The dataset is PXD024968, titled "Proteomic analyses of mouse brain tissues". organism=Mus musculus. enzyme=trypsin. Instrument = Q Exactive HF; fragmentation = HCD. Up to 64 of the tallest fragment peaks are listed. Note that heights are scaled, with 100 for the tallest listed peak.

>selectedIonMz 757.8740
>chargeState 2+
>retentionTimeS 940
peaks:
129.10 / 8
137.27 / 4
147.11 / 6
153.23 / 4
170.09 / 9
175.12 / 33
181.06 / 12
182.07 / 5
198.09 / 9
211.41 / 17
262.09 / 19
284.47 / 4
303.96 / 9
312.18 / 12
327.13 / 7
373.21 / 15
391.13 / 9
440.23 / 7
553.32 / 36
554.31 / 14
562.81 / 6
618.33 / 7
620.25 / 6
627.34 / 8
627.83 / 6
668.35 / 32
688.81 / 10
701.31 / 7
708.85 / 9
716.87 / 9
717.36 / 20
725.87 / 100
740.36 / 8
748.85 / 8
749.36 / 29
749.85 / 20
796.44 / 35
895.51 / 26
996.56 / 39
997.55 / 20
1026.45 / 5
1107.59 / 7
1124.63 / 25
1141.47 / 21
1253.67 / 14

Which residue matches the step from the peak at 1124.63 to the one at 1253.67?
Gap: 129.04 | Match: glutamate (E) | Residue mass: 129.04

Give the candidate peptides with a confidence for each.
NM(+15.99)EQTVKDLQHR
Probability correct: 0.99
Also possible: nothing close

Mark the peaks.
725.87: p-CH4SO²⁺, 996.56: y8, 553.32: y4, 796.44: y6, 175.12: y1, 668.35: y5, 749.36: p-NH3²⁺, 895.51: y7, 1124.63: y9, 262.09: b2, 1253.67: y10, 312.18: y2, 391.13: b3, 198.09: b2-CH4SO, 627.34: y10²⁺, 618.33: y10-H2O²⁺, 327.13: b3-CH4SO, 440.23: y3, 1107.59: y9-NH3, 562.81: y9²⁺

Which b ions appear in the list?
b2 and b3.

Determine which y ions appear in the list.
y1, y2, y3, y4, y5, y6, y7, y8, y9 and y10.